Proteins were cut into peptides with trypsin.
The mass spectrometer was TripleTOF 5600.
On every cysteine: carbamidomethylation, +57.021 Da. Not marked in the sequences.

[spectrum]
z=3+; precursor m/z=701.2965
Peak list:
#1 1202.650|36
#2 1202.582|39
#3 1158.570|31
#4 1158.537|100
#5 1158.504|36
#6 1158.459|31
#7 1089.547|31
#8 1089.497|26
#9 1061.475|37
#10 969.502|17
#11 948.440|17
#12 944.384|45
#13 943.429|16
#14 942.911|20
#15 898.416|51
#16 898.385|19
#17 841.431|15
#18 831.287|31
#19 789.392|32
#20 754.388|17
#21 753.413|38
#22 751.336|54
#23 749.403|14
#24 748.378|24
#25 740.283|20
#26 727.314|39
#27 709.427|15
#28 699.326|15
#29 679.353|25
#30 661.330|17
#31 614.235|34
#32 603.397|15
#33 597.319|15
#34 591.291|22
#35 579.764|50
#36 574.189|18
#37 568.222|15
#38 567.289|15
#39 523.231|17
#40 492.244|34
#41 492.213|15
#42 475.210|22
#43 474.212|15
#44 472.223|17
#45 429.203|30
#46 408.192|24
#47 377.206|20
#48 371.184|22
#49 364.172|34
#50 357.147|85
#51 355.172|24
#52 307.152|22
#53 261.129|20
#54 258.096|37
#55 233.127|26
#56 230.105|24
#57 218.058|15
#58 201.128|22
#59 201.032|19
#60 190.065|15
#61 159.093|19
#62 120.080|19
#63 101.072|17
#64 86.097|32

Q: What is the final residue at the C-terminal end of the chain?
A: The residue is lysine (K).

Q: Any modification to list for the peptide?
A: Modifications to report: none.

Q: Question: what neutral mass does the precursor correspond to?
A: The calculation (m/z − 1.00728) × 3 returns 2100.868 Da.

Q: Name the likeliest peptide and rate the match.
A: GCPSGDPCLPYFCVQGCK
Posterior probability: 0.99

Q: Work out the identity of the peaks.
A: 364.172 y3, 591.291 y5, 751.336 y6, 898.385 y7, 1061.475 y8, 1158.504 y9, 579.764 y9^2, 942.911 y16^2, 218.058 b2, 574.189 b6, 831.287 b8, 474.212 y4-18, 190.065 a2, 408.192 int(PYF), 568.222 int(PYFC), 86.097 immonium L/I, 101.072 immonium Q, 120.080 immonium F

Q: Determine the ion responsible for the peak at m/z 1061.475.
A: The peak at m/z 1061.475 comes from y8, that is, the last 8 residues (YFCVQGCK), charge 1+.